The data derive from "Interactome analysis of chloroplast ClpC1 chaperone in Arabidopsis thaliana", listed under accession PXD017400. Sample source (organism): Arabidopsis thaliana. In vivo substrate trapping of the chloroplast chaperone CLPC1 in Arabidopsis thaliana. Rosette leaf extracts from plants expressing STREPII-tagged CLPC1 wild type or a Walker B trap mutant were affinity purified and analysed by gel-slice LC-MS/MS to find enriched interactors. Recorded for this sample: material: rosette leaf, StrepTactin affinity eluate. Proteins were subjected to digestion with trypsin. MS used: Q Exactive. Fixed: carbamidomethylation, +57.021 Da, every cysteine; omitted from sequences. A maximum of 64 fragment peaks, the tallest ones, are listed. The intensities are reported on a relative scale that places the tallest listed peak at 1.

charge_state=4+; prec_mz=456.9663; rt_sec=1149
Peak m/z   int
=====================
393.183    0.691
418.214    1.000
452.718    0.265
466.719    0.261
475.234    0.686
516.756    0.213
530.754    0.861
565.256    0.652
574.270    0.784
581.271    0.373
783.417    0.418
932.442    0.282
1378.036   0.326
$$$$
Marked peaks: 581.271 y5, 932.442 b7, 466.719 b7++, 530.754 b8++, 574.270 b9++
Candidate sequences:
  TDRHFQFQSPYEGGR, 90%
Modified residues: none; Elemental formula: C80H113N25O25; Theoretical neutral mass: 1823.8339 Da; Share of listed intensity explained: 38%; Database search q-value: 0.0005; Observed mass: 1823.836 Da; Stretches of unproven order: T1-F7, Y11-R15